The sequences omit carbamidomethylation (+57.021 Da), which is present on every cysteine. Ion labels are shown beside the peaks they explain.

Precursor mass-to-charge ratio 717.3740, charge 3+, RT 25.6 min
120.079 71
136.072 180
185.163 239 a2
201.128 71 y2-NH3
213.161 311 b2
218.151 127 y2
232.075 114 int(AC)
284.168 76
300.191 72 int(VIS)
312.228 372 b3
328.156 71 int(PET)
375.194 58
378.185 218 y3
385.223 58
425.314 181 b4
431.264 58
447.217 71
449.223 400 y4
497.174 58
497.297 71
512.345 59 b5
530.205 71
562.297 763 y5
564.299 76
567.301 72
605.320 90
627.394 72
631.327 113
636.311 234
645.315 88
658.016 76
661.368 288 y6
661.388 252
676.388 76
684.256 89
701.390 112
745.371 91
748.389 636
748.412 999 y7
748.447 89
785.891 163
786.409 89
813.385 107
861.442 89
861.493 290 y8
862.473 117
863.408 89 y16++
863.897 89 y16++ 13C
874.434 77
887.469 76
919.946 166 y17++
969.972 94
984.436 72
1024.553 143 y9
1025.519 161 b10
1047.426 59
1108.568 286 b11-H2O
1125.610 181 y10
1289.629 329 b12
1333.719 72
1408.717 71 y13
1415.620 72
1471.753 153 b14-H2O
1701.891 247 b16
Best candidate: VLVISDN[Deamidated]GPETYLSVLACAK, 95%
Precursor mass error: +1.2 ppm
Explained intensity: 62%
Bond coverage: 14 of 19
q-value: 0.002
Measured neutral mass: 2149.100 Da

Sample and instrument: The study checks expression of a recombinant fusion protein (MPB70 C-terminal region with the SARS-CoV-2 spike receptor-binding domain) in Mycobacterium bovis BCG. Culture filtrate and cell lysate of parental BCG and recombinant BCG 70C-RBD were separated by SDS-PAGE, and bands near 40 and 60 kDa were analysed by LC-MS/MS. Sample conditions: organism: Mycobacterium bovis BCG; medium: Sauton medium; extract: SDS-PAGE gel band, in-gel trypsin digest. Cleavage enzyme: trypsin. The instrument used was TripleTOF 5600.